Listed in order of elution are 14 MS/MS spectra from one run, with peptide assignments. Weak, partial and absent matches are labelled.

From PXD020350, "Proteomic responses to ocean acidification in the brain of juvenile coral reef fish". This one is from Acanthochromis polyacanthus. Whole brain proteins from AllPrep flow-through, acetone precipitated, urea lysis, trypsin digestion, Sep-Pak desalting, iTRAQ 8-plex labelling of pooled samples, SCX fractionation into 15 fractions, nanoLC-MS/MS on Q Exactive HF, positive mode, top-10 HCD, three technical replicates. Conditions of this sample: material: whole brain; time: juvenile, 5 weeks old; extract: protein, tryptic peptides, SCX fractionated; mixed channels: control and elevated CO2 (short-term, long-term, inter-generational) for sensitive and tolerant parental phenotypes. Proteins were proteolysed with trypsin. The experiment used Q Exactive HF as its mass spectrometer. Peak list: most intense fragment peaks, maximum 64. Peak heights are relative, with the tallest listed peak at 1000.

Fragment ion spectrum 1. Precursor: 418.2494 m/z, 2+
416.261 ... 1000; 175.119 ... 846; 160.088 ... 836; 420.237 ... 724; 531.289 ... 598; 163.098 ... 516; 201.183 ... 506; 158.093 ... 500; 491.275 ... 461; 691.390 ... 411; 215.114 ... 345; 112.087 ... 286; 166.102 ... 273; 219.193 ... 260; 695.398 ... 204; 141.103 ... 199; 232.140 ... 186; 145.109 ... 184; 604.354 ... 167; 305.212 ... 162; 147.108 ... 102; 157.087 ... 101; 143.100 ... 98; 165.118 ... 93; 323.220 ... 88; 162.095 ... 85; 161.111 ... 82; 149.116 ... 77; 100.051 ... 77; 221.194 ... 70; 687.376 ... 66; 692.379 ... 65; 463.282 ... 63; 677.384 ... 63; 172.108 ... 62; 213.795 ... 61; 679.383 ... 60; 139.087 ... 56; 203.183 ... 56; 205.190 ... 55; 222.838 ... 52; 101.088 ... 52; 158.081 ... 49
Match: no confident match

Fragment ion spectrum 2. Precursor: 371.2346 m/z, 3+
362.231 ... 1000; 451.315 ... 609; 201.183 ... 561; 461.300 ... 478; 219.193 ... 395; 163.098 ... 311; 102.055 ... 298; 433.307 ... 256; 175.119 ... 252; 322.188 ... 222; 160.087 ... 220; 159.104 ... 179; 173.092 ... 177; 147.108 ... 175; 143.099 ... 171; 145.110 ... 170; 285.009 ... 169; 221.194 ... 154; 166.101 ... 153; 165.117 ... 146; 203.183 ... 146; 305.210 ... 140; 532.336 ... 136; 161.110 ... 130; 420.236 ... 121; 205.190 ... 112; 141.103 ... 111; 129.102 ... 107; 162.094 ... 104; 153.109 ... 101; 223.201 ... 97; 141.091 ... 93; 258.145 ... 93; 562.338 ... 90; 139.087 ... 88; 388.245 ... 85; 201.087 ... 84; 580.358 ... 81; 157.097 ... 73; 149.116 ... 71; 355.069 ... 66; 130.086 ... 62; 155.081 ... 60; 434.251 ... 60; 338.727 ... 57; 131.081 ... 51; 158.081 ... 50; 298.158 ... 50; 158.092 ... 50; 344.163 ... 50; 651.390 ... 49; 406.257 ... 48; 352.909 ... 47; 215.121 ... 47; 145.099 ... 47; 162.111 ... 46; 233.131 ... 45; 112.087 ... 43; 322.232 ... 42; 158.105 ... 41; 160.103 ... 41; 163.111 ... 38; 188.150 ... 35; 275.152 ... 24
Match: unassigned

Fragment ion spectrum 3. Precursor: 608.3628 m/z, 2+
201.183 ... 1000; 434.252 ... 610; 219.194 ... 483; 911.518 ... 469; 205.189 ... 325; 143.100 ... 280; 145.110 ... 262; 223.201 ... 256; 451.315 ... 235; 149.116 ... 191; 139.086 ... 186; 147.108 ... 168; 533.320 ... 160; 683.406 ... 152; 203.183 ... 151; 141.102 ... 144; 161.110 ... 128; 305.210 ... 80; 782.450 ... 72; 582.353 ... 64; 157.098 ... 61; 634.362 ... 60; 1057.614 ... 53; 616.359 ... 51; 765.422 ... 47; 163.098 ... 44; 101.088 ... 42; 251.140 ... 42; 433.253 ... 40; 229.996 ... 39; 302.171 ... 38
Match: no peptide assigned

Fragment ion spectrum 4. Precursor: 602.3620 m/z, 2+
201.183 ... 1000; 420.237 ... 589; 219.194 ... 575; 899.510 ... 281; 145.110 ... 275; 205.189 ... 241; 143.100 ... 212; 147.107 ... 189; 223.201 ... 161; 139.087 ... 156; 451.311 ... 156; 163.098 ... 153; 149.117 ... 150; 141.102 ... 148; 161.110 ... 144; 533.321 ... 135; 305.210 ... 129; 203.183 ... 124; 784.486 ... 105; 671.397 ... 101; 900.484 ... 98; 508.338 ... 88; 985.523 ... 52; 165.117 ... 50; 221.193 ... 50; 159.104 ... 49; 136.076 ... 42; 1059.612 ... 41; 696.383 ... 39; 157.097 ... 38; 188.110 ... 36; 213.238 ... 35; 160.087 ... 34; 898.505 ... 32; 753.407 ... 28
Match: not identified

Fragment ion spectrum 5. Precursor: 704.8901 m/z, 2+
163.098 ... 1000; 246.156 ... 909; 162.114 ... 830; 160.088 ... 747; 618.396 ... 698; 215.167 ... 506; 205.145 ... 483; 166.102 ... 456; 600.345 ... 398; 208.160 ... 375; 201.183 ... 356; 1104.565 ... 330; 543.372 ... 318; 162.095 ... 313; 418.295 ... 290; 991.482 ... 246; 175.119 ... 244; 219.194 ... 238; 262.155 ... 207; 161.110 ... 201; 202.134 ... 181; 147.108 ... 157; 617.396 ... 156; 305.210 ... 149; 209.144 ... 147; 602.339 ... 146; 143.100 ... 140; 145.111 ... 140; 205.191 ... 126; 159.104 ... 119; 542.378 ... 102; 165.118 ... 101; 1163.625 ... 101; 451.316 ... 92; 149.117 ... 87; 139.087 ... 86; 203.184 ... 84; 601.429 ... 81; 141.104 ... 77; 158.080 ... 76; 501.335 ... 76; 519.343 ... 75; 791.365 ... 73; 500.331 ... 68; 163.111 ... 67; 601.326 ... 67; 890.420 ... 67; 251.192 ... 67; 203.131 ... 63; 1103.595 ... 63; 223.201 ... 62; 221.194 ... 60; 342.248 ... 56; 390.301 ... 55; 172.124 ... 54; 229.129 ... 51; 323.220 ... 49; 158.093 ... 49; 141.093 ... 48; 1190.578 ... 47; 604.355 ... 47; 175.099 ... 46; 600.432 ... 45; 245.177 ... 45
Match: [+304.2054]-LTVNAAASDSR - 70% / anything else - 30%
Marked peaks: y1-NH3 (158.093) | y1 (175.119) | y2 (262.155) | whole tag (305.210) | a1 (390.301) | b1 (418.295) | b2-H2O (501.335) | b2 (519.343) | y8 (791.365) | y9 (890.420) | y10 (991.482)

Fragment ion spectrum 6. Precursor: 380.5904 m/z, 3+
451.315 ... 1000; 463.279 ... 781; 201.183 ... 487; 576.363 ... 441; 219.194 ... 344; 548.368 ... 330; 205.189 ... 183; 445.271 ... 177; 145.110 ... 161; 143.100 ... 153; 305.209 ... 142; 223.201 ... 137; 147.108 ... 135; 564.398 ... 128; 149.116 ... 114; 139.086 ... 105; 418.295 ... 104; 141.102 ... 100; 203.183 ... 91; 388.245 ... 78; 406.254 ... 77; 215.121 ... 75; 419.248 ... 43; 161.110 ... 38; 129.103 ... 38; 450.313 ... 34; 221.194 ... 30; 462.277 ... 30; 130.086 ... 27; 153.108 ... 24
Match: not identified

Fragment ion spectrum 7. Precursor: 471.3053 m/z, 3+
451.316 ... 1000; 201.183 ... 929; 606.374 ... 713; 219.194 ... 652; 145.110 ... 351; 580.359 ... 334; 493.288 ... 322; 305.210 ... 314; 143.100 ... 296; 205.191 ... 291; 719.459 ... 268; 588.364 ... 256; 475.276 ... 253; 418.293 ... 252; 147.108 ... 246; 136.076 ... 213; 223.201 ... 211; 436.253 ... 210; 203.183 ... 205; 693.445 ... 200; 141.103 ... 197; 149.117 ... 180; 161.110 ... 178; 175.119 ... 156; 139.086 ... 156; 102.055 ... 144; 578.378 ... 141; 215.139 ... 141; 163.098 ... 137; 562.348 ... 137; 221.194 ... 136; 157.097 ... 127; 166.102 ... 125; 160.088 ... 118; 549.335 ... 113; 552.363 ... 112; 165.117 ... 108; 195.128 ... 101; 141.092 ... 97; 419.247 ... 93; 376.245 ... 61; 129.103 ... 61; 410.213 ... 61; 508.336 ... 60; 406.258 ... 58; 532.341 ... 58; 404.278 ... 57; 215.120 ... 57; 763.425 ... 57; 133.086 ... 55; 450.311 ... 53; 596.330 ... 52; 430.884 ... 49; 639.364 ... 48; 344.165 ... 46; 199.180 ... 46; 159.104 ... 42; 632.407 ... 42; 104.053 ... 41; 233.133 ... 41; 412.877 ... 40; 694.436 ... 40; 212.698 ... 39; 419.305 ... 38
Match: [+304.2054]-TLSLIEK[+304.2054] - 70% / [+304.2054]-TSLLIEK[+304.2054] - 10% / anything else - 20%
Marked peaks for the first candidate: imm E (102.055) | whole tag (305.210) | b1 (406.258) | y1 (451.316) | y2-H2O (562.348) | a3 (578.378) | y2 (580.359) | b3-H2O (588.364) | b3 (606.374) | y3 (693.445) | b4 (719.459)

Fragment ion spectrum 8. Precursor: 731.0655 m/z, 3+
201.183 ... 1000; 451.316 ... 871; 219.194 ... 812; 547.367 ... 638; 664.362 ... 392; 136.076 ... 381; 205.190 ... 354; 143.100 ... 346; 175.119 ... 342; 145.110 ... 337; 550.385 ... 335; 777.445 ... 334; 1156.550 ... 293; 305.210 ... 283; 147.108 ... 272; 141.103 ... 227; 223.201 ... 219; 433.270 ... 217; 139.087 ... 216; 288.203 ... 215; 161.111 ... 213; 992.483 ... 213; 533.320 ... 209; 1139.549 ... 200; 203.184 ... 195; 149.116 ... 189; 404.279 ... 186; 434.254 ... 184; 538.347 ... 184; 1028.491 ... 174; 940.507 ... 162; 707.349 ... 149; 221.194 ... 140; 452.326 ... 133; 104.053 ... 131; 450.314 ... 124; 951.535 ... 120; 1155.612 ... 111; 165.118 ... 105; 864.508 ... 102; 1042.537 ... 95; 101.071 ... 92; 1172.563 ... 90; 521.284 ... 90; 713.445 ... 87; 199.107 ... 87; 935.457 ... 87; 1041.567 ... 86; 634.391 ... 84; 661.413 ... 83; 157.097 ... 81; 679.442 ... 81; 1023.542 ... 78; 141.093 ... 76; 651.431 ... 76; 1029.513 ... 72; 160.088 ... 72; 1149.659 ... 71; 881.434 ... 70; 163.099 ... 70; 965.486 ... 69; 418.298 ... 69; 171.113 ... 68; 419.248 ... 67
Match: unassigned
A peptide near this m/z would explain some peaks: [+304.2054]-VEMIYTPTSGEQVK[+304.2054], charge 3, m/z 730.73; its peaks: y1 (451.316) | b2 (533.320) | y2 (550.385) | b3 (664.362) | b4 (777.445) | y5 (864.508) | b5 (940.507) | y6 (951.535)

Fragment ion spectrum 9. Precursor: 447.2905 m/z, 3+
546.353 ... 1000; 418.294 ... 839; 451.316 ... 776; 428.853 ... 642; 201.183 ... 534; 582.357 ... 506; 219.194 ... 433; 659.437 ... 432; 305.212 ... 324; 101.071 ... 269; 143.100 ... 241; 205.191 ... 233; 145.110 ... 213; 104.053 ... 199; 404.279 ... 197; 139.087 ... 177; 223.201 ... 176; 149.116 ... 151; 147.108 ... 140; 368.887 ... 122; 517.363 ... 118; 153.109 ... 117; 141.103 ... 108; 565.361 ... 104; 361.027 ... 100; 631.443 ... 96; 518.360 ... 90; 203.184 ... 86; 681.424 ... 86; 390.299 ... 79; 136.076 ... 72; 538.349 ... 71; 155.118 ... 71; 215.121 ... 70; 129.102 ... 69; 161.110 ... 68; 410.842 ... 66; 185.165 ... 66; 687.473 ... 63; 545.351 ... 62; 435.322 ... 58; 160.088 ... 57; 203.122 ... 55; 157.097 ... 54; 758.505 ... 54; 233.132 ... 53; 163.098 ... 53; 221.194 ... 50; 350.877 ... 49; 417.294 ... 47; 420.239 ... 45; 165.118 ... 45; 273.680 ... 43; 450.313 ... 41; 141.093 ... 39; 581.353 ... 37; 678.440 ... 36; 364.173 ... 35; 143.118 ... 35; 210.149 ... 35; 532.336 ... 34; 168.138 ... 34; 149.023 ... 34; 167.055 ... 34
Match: [+304.2054]-LFPLGGK[+304.2054] - 40% / anything else - 60%
Marked peaks: whole tag (305.212) | a1 (390.299) | b1 (418.294) | y1 (451.316) | b2 (565.361) | y4 (678.440)

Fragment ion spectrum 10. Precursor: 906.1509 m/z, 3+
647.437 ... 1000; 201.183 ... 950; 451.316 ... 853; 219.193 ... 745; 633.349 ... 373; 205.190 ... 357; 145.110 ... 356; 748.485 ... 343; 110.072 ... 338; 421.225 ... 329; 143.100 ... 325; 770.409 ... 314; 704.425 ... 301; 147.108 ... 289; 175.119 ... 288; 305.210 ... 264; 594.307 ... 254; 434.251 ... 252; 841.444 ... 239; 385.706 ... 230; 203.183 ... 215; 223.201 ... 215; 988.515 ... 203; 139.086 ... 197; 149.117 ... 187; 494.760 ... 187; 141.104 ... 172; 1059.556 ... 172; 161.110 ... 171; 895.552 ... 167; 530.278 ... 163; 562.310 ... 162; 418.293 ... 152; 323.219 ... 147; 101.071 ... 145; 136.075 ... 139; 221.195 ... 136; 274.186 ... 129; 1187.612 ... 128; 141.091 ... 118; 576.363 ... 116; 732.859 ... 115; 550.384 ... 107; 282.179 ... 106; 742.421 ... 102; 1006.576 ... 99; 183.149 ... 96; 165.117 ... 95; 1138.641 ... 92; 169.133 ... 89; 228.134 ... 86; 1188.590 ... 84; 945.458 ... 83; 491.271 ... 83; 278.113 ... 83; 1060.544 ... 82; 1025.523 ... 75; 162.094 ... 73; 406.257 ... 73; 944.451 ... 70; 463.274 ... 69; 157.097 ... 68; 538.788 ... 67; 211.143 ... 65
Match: no reliable match
A peptide near this m/z would explain some peaks: [+304.2054]-EGAAHAFAQYNLDQFTPVK[+304.2054], charge 3, m/z 905.81; its peaks: y1 (451.316) | y2 (550.384) | b3 (562.310) | b4 (633.349) | y3 (647.437) | y4 (748.485) | b5 (770.409) | b6 (841.444) | y5 (895.552) | b7 (988.515) | b8 (1059.556) | y7 (1138.641) | b9 (1187.612)

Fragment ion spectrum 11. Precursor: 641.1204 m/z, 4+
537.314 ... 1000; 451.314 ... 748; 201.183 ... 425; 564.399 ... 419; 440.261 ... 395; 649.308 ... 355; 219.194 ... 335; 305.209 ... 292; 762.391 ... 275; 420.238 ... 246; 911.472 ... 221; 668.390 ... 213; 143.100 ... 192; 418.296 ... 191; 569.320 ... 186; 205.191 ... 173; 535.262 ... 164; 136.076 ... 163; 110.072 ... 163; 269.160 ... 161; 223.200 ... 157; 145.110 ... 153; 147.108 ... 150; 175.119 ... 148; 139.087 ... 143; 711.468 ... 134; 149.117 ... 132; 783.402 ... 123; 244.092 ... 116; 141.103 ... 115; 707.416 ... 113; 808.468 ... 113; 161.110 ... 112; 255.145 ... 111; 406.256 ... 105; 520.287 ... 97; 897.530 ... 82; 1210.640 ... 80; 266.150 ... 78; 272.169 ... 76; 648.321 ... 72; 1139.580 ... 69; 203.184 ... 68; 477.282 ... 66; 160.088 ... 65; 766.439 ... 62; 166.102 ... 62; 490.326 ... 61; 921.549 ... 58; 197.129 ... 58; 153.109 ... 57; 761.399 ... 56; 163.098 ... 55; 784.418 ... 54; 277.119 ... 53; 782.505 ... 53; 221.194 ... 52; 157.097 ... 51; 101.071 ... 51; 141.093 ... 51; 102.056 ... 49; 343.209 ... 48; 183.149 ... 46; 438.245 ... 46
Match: not identified
A peptide near this m/z would explain some peaks: [+304.2054]-TYVDQLDAFLK[+304.2054], charge 3, m/z 641.03; its peaks: y2 (564.399) | b2 (569.320) | b3 (668.390) | y3 (711.468) | y4 (782.505) | y5 (897.530) | b5 (911.472)

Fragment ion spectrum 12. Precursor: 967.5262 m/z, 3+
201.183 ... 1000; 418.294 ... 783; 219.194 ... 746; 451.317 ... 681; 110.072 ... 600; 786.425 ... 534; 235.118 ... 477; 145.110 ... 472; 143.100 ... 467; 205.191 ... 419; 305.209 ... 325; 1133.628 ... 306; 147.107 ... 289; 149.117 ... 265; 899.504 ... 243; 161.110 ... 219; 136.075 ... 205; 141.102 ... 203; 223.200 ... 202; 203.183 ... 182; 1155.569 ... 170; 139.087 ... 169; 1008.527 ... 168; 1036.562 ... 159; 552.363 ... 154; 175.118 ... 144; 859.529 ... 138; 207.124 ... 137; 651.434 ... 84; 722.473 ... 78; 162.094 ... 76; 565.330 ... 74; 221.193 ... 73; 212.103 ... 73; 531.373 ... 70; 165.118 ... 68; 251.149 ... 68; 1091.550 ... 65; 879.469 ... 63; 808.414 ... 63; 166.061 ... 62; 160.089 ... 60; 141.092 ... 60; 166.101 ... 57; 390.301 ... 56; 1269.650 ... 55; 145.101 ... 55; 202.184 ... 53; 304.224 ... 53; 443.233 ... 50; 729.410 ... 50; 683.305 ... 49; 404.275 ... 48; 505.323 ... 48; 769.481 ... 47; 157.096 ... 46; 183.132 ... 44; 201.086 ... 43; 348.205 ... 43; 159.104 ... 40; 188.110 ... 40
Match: none found

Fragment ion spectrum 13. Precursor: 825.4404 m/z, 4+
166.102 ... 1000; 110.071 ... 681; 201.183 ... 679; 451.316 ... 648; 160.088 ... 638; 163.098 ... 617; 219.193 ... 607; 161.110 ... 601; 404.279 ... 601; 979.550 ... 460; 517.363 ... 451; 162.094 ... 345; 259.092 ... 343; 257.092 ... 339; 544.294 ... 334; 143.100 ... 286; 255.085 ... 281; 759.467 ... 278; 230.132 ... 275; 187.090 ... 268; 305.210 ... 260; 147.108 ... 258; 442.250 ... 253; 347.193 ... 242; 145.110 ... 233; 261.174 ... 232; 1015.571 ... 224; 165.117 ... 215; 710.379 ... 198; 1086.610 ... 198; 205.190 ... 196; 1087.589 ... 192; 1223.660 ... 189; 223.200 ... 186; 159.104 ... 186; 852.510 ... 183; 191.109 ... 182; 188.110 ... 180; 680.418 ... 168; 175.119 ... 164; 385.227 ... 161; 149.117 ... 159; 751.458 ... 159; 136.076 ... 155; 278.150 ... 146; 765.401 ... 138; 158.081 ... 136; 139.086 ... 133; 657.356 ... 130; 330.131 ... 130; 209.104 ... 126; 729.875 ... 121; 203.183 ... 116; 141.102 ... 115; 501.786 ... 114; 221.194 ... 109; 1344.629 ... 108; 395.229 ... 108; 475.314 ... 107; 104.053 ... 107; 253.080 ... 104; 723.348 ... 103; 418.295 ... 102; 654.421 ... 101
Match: unknown
A peptide near this m/z would explain some peaks: [+304.2054]-VIHDNFGIEEALMTTVHAYTATQK[+304.2054], charge 4, m/z 825.19; its peaks: y1 (451.316) | b2 (517.363) | b3 (654.421) | y4 (751.458) | y5 (852.510) | y6 (1015.571) | y7 (1086.610) | b7 (1087.589)

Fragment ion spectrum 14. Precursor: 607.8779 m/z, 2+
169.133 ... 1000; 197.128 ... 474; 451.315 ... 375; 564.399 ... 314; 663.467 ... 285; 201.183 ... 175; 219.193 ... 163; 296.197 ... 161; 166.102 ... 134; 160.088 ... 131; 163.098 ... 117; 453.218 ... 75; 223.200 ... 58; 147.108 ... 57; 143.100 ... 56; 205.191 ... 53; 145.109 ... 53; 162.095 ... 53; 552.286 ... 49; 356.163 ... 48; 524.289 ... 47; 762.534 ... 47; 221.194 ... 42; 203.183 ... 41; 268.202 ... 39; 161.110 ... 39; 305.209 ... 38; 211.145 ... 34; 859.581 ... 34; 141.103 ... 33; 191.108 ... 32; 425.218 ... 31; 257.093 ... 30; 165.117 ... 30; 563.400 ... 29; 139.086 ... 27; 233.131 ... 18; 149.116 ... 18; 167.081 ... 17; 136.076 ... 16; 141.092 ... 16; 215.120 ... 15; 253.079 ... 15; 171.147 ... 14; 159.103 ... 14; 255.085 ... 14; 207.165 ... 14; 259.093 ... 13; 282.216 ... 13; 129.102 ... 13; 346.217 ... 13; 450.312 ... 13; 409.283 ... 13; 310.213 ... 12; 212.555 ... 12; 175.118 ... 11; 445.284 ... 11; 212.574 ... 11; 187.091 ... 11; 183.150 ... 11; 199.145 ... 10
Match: unassigned